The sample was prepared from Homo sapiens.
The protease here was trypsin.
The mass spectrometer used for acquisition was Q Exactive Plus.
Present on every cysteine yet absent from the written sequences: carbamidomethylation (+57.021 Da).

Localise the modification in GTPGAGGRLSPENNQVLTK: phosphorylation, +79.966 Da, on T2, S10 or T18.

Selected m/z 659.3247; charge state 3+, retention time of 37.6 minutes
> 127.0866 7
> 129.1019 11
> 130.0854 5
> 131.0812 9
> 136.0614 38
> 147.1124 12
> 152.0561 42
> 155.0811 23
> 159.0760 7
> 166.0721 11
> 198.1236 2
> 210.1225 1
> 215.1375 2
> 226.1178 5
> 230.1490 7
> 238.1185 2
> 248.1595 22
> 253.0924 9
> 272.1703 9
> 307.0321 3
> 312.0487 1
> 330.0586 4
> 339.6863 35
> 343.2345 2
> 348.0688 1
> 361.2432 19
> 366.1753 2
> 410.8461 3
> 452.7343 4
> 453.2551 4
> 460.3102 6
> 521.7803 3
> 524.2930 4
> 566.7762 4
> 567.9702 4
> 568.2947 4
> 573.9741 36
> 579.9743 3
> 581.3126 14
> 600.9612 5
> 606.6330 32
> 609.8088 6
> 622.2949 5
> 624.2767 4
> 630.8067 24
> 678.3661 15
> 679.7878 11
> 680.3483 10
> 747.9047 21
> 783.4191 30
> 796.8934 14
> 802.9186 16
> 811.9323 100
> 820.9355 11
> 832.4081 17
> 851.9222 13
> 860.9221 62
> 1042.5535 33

A modification at S10 accounts for y14^2 at 796.8934, y15^2 at 832.4081 and y16^2 at 860.9221, whereas one at T2 does not. The evidence from y2 at 248.1595, y3 at 361.2432 and y9 at 1042.5535 fits S10 and not T18. S10 bears the modification, and the peptide is GTPGAGGRLS[+79.9663]PENNQVLTK.

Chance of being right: 99%
Explained peaks: 811.9323 y16-H3PO4^2; 860.9221 y16^2; 1042.5535 y9; 606.6330 y17^3; 783.4191 y15-H3PO4^2; 155.0811 int. PG; 248.1595 y2; 747.9047 y14-H3PO4^2; 361.2432 y3; 832.4081 y15^2; 796.8934 y14^2; 851.9222 y16-H2O^2; 147.1124 y1; 129.1019 y1-H2O; 131.0812 a2; 127.0866 int. PG-CO; 159.0760 b2; 230.1490 y2-H2O; 460.3102 y4; 226.1178 int. PGA; 130.0854 y1-NH3; 521.7803 y9^2; 366.1753 b5-H2O; 238.1185 b3-H2O; 343.2345 y3-H2O; 215.1375 int. LT